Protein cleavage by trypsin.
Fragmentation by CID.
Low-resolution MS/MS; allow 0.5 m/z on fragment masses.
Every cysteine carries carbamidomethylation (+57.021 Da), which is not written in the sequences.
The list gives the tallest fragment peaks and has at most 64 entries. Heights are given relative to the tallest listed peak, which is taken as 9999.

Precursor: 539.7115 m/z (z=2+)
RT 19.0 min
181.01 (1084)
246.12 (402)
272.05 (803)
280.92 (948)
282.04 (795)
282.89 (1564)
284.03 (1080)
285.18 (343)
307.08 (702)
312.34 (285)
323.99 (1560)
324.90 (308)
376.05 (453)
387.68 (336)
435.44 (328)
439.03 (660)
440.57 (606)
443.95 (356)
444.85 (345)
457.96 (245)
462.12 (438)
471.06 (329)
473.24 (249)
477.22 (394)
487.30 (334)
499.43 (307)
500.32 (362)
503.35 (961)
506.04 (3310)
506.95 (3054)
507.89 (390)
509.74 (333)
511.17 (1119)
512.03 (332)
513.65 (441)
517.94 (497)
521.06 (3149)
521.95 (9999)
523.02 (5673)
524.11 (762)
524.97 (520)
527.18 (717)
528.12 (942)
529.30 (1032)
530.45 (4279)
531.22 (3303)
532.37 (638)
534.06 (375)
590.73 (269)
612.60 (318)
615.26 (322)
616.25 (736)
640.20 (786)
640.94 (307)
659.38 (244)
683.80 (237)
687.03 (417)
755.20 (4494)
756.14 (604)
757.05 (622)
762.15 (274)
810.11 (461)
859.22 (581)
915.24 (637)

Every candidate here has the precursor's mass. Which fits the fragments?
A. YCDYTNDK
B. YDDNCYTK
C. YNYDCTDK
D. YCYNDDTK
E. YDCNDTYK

Pick A, YCDYTNDK. Series b and y, matched ions: 8 for A, 3 for B, 3 for C, 5 for D and 4 for E.

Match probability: 98%
Ion assignments: 323.99 (b_2), 376.05 (y_3), 439.03 (b_3), 477.22 (y_4), 530.45 (prec-H2O++), 640.20 (y_5), 755.20 (y_6), 756.14 (y_6 M+1)